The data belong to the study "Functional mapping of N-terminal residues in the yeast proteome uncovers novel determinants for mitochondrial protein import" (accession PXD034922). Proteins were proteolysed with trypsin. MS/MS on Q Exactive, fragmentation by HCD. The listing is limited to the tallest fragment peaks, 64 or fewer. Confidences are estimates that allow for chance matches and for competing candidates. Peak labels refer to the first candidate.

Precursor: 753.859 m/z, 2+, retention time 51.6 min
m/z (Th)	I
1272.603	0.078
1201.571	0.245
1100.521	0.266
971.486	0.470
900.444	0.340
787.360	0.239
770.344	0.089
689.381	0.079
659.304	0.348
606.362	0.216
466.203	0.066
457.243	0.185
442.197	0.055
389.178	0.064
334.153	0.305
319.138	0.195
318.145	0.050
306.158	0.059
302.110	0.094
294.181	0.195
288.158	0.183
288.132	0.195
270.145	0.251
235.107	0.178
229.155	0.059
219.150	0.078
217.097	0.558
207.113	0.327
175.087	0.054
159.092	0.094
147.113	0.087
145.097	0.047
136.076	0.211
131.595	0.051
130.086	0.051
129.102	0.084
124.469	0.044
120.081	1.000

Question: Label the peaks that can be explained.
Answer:
y_1 147.113
y_2 294.181
y_3 457.243
y_5 659.304
y_6 787.360
y_7 900.444
y_8 971.486
y_9 1100.521
y_10 1201.571
y_11 1272.603
b_2 235.107
y_1-H2O 129.102
y_1-NH3 130.086
y_6-NH3 770.344
b_2-H2O 217.097
b_3-H2O 288.132
b_4-H2O 389.178
a_2 207.113
Imm-F 120.081
Imm-Y 136.076

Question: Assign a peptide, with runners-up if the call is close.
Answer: FSATEALQSDYFK
Match confidence: secure, 99%

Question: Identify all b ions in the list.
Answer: b2.

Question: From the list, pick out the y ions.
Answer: y1, y2, y3, y5, y6, y7, y8, y9, y10 and y11.

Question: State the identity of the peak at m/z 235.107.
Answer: You are looking at b_2 at m/z 235.107, which corresponds to the first 2 residues (FS), charge 1+.